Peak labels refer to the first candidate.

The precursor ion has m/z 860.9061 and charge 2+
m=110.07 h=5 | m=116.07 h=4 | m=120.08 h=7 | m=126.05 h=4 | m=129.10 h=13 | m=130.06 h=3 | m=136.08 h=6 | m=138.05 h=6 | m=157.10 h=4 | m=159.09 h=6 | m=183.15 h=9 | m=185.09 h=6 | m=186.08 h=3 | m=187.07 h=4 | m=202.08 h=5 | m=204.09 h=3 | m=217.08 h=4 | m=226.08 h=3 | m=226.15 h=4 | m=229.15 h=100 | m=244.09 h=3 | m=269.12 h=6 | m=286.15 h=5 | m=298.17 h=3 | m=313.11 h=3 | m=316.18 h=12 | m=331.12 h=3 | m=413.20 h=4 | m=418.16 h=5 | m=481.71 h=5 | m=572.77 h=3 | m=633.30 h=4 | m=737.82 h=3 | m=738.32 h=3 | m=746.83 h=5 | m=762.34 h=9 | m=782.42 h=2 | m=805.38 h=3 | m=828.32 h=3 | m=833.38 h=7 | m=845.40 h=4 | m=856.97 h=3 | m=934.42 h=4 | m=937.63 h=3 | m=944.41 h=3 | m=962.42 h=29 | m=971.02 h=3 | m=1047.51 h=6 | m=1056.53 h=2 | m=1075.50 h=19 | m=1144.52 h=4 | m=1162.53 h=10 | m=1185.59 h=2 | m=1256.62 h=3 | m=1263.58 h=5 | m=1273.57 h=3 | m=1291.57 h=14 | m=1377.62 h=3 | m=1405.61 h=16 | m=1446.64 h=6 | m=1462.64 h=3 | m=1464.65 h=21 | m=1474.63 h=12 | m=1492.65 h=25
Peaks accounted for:
- y2 +PI, 229.15
- y3 +S, 316.18
- b2 +ER, 286.15
- b5 +PSY, 633.30
- b6 +E, 762.34
- b7 +A, 833.38
- b8 +E, 962.42
- b8++, 481.71
- b9 +L, 1075.50
- b10 +S, 1162.53
- b11 +E, 1291.57
- b12 +N, 1405.61
- b13 +S, 1492.65
- b13++, 746.83
- y3-H2O, 298.17
- y4-NH3, 413.20
- b2-NH3, 269.12
- b8-H2O, 944.41
- b10-H2O, 1144.52
- b10-H2O++, 572.77
- b11-H2O, 1273.57
- b13-H2O, 1474.63
- b13-H2O++, 737.82
- a7, 805.38
- a8, 934.42
- a9, 1047.51
- a11, 1263.58
- a12, 1377.62
- a13, 1464.65
- int. PS-CO, 157.10
- int. PS, 185.09
- int. NS, 202.08
- int. SE, 217.08
- int. EN-H2O, 226.08
- int. EN, 244.09
- int. SEN-H2O, 313.11
- int. SEN, 331.12
- int. SENS, 418.16
- imm. Y, 136.08
- b13-H2O++ isotope, 738.32
Sequence: ERPSYEAELSENSPI
Posterior probability: 0.99
Molecular formula: C73H113N19O29; Theoretical neutral mass: 1719.7952 Da; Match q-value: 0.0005; Species: Homo sapiens; Observed mass: 1719.798 Da; Order not shown by the fragments: E1-R2, P3-Y5, P14-I15

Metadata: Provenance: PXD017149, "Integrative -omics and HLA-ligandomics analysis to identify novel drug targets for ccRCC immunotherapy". Organism: Homo sapiens. Conditions of this sample: material: tumor tissue; clinical group: clear cell renal cell carcinoma; extract: HLA class II peptides (Tü39 and L243 immunoprecipitation). The spectra come from peptides that were not subjected to protease digestion. Measured on LTQ Orbitrap (HCD).